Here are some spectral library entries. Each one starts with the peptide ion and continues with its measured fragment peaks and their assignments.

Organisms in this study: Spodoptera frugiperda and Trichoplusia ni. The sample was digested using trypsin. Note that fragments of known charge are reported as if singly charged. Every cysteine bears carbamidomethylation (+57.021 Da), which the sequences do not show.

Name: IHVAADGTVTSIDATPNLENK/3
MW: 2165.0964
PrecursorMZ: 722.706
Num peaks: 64
129.102 6 y1-18
147.112 3 y1
161.092 3 TS-28 internal
166.061 3
173.128 11 TV-28 internal
178.236 4
189.087 7 TS internal
201.123 8 TV internal
212.103 12 PN internal
229.119 3 ID internal
234.124 3
251.150 21 b2
261.157 11 y2
284.161 4
311.172 3
316.150 6 SID internal
325.187 10 PNL internal
350.218 21 b3
357.693 7 y6^2+
369.227 13
372.187 6 y3-18
383.199 7 b8^2+
390.199 6 y3
417.200 7 TSID internal
421.257 5 b4
426.238 3 TPNL internal
454.229 14 PNLE internal
492.290 6 b5
497.236 3
503.286 9 y4
551.245 4
568.270 3 PNLEN internal
569.262 6
607.329 13 b6
617.318 3 y5
664.340 14 b7
697.356 17 y6-17
714.377 100 y6
747.380 60 b8-18
765.390 64 b8
798.400 3 y7-17
815.426 35 y7
836.455 6
846.442 13
846.448 28 b9-18
864.459 26 b9
868.464 2 y8-18
886.462 32 y8
929.483 5
947.494 30 b10-18
965.496 9
965.503 5 b10
983.474 13 y9-18
1001.492 91 y9
1002.565 13
1003.565 17
1016.515 21
1034.529 26 b11-18
1052.540 10 b11
1114.579 19 y10
1171.651 14
1201.609 20 y11
1302.648 7 y12
1443.759 23
Confidence in the match: 99%

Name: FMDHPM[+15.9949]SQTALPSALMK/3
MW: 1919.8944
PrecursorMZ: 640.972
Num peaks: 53
120.081 21 immonium F
129.102 3 y1-18
133.043 2
136.076 3
147.113 4 y1
175.118 7
183.149 2
185.092 3 PS internal
198.124 3
203.118 3
213.088 2
238.119 5 PSA-18 internal
244.167 2
245.098 2 PM[+15.9949] internal
247.960 2
251.122 7 a2
256.130 8 PSA internal
278.155 3 y2
341.218 4
369.213 14 ALPS internal
381.926 2
391.242 3 y3
396.360 2
424.257 2
440.180 9
460.183 2
495.700 3 b8^2+
500.255 4 PSALM internal
531.203 4 b4
546.216 4 b9^2+
549.306 10 y5
558.734 4
602.321 4
610.237 2 b5-18
635.296 4 p-17^3+
646.360 100 y6
759.444 18 y7
810.406 3
830.486 18 y8
931.537 10 y9
944.378 3
972.368 3 b8-18
990.382 4 b8
1056.670 3
1073.421 24 b9-18
1080.469 3
1091.424 7 b9
1096.541 3
1098.471 2 b10-64
1145.451 4 b10-17
1162.469 18 b10
1280.629 6
1919.900 16
Confidence in the match: 98%

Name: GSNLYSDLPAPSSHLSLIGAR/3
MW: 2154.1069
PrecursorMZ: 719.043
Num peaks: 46
136.076 4 immonium Y
141.103 2 PA-28 internal
169.098 3 PA internal
175.119 2 y1
178.211 1
200.140 3 NL-28 internal
228.134 1 NL internal
231.109 2 a3
241.094 3 b3-18
249.160 1
259.104 13 b3
303.179 3 y3
316.150 2 SDL internal
326.177 1
327.165 2
344.192 8 a4
348.120 3 YSD-18 internal
354.174 2 b4-18
366.129 10 YSD internal
372.188 6 b4
413.203 2 SDLP internal
416.261 2 y4
451.218 2
479.211 2 LYSD internal
490.231 6
507.256 2 a5
518.225 1 b5-17
522.268 1 PSSHL internal
529.348 2 y5
535.251 1 b5
560.318 1 y11-18^2+
577.269 2
616.378 10 y6
729.462 8 y7
866.520 8 y8
953.551 8 y9
963.494 2
1040.583 8 y10
1119.620 1 y11-18
1137.639 100 y11
1208.676 21 y12
1305.729 83 y13
1418.814 14 y14
1533.839 3 y15
1620.869 12 y16
1783.939 11 y17
Confidence in the match: 99%

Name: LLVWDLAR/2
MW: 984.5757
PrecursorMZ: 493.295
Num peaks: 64
129.102 37
136.065 2
136.076 31
141.102 7
143.118 3
147.113 3
169.097 9
175.119 4 y1
178.210 9
183.150 9
193.098 8
197.130 6
199.181 46 a2
200.140 7
210.124 3
211.144 15
212.104 8
221.091 3
227.176 35 b2
240.134 15
266.113 3
278.114 3
280.165 27
283.139 4
290.117 2
307.141 7
311.211 8
337.149 4
339.204 9
354.178 12
359.241 17 y3
372.190 4
372.704 9
379.235 4
380.238 10
401.183 3 VWD internal
410.240 12
422.168 4
423.225 3
424.145 3
434.284 2
453.247 4
462.268 3
474.266 20 y4
475.193 15
524.291 3
536.276 3
559.291 3
576.314 18
630.333 3
647.349 15
660.347 66 y5
673.371 11
702.442 3
744.397 7
746.429 8
759.416 100 y6
807.470 2
815.439 47
817.456 3
822.493 3
872.496 15 y7
886.490 7
914.512 10
Confidence in the match: 99%

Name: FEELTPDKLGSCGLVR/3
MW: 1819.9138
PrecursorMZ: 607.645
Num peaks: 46
120.016 3
120.081 54 immonium F
129.102 9
145.837 4
147.381 5
147.394 13
147.416 13
147.428 3
169.960 3
171.111 4 LG internal
175.119 7 y1
179.097 3
186.091 4
215.139 22 LT internal
249.124 55 a2
259.093 5 EE internal
277.118 51 b2
341.182 18 PDK internal
354.167 6
381.214 4
406.161 21 b3
442.233 6 TPDK internal
454.271 9
495.284 5 y9^2+
495.784 8
500.092 5
543.190 4
567.464 4
613.351 6
673.353 7 y6-18
691.354 7 y6
703.373 8
708.388 5 y13^2+
748.378 83 y7
750.373 5
772.911 22 y14^2+
828.926 4 y15-17^2+
837.428 6 y15^2+
837.956 6
861.457 58 y8
902.463 9
974.523 7
1104.594 8 y10
1201.620 25
1201.635 100 y11
1302.690 58 y12
Confidence in the match: 99%